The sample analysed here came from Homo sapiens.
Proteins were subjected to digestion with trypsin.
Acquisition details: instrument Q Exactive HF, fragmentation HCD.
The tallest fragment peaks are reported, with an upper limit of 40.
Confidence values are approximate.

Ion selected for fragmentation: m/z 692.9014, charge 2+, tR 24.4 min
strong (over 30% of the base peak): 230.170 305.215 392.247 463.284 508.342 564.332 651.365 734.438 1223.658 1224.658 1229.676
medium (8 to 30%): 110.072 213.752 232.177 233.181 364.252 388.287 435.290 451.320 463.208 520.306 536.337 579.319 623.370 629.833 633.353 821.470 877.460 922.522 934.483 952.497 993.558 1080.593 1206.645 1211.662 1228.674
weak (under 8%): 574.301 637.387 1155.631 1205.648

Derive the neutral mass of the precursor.
Using (m/z − 1.00728) × 2, the mass is 1383.788 Da.

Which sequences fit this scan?
[TMTpro]-SATSPEGK[TMTpro]
Chance of being right: 99%

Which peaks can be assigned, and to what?
y4 at 734.438, b4 at 651.365, y2 at 508.342, b3 at 564.332, b1 at 392.247, b2 at 463.284, whole tag at 305.215, y5 at 821.470, b6 at 877.460, b4-H2O at 633.353, y1 at 451.320, y6 at 922.522, y7 at 993.558, a4 at 623.370, a2 at 435.290, a1 at 364.252, b7 at 934.483, a3 at 536.337, y3 at 637.387

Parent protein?
Elongation factor 2 (EEF2, P13639), residues 276 to 283.

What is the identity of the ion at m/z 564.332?
m/z 564.332: b3, the first 3 residues (SAT), charge 1+.

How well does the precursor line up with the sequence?
Error +2.0 ppm vs. calculated m/z 692.9000.

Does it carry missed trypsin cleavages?
Zero.